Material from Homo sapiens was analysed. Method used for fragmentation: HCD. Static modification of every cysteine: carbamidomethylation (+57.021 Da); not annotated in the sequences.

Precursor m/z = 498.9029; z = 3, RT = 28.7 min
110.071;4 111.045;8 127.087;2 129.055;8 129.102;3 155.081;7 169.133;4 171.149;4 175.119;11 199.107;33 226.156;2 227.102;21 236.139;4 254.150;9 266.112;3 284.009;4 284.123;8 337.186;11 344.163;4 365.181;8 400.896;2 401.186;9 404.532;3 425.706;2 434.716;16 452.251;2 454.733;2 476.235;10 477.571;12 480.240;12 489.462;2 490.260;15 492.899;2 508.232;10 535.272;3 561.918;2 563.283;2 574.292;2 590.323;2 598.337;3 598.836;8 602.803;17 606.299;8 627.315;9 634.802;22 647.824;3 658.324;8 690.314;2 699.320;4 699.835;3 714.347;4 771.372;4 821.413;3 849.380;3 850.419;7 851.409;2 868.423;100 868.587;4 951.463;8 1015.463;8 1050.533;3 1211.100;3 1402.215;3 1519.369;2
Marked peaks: y1 (175.119) | y4 (490.260) | y5 (627.315) | y6 (714.347) | y7 (771.372) | y8 (868.423) | y8++ (434.716) | y9 (1015.463) | y9++ (508.232) | y11++ (606.299) | y11+++ (404.532) | y12++ (634.802) | y13++ (699.320) | b2 (227.102) | b3 (284.123) | b5 (480.240) | y8-H2O (850.419) | y8-NH3 (851.409) | y8-H2O++ (425.706) | y9-CH4SO (951.463) | y9-CH4SO++ (476.235) | y10-CH4SO (1050.533) | y11-CH4SO++ (574.292) | y12-CH4SO++ (602.803) | y13-H2O++ (690.314) | b3-H2O (266.112) | b6-CH4SO (563.283) | a2 (199.107) | a5 (452.251) | p-CH4SO+++ (477.571) | p-H2O+++ (492.899) | GP-CO internal (127.087) | GP internal (155.081) | GPV internal (254.150) | PVM(+15.99) internal (344.163) | GPVM(+15.99) internal (401.186) | imm(H) (110.071)
Call: PEGPVM(+15.99)PGSHSVER
Confidence in the match: very high, 99%
PTMs: oxidation on M6
Formula: C62H99N19O22S
Calculated monoisotopic mass: 1493.6933 Da
Explained intensity: 78%
Taxon: Homo sapiens
Neutral mass: 1493.687 Da